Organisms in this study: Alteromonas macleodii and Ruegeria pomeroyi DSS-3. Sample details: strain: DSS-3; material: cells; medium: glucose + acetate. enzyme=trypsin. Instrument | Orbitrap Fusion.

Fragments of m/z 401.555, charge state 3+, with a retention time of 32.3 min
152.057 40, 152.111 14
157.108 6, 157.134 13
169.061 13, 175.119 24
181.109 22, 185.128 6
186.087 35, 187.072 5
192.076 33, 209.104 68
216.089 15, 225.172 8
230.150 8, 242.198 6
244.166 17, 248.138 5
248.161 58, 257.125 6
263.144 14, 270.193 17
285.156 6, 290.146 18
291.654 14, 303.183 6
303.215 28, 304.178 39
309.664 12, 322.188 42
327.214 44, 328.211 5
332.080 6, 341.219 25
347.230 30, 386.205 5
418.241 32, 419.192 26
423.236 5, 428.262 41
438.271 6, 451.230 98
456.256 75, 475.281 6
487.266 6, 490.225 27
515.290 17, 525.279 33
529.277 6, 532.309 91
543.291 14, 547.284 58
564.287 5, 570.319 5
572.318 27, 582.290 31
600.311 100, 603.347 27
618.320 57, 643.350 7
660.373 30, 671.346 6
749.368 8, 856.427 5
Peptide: RIGESGAGQVTK
Confidence: 99%
Modified residues: none
Elemental formula: C49H87N17O18
Monoisotopic mass: 1201.6415 Da
Intensity explained: 46%
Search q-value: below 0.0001
Protein's organism: Ruegeria pomeroyi
Neutral mass: 1201.643 Da
Peak assignments: internal GE-H2O 169.061 | internal GQ 186.087 | internal GE 187.072 | y(2)-H2O 230.150 | a(2) 242.198 | y(2) 248.161 | internal AGQ 257.125 | b(5)-H2O 2+ 263.144 | b(2) 270.193 | internal GQV 285.156 | b(6)-H2O 2+ 291.654 | b(3) 327.214 | y(3) 347.230 | internal GQVT 386.205 | a(4) 428.262 | b(4) 456.256 | b(5)-H2O 525.279 | y(5) 532.309 | b(5) 543.291 | a(6) 572.318 | b(6) 600.311 | y(6) 603.347 | a(7) 643.350 | y(7) 660.373 | b(7) 671.346 | b(9) 856.427
Likely also present: HAIEMAEDRK (3+, m/z 400.53): b(2) 209.104 | y(2) 303.215 | b(3) 322.188 | y(3) 418.241 | b(4) 451.230 | y(4) 547.284 | y(5) 618.320